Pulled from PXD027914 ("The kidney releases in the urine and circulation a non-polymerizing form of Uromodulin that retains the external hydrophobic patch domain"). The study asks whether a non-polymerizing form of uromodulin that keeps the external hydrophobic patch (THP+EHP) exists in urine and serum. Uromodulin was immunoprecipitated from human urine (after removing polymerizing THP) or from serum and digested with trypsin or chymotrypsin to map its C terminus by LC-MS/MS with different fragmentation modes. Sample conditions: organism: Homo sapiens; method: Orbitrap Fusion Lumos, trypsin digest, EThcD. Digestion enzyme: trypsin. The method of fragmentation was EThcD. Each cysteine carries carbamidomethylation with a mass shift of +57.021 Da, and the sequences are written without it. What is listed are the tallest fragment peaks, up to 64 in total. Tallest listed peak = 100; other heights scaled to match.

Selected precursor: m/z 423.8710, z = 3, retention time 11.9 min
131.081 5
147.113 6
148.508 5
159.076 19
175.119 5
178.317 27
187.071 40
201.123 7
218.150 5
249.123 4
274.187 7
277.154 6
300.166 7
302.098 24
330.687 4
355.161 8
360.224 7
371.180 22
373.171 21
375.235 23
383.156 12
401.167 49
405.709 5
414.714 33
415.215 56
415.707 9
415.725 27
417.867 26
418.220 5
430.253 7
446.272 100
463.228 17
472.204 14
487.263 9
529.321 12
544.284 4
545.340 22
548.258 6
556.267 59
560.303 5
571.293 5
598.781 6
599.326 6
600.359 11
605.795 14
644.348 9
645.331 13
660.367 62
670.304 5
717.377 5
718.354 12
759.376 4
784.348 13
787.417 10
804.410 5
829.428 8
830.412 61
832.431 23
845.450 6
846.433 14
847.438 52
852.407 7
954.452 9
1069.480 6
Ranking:
1. GTWGNHGGAVDAK - 0.99
Molecular formula: C54H80N18O18
Precursor error: +1.1 ppm
Matched intensity: 27%
Observed mass: 1268.591 Da
Stretches of unproven order: N5-H6, A9-V10
Annotation: {"a2": 131.08, "y1": 147.11, "b2": 159.08, "y2-NH3": 201.12, "y2": 218.15, "y11+++": 371.18, "y4-NH3": 415.22, "p-H2O+++": 417.87, "y10++": 463.23, "z5": 487.26, "z6": 544.28, "z11++": 548.26, "y11++": 556.27, "y6": 560.30, "z12++": 598.78, "c6": 670.30, "c8": 784.35, "z9": 852.41, "c10": 954.45, "c11": 1069.48}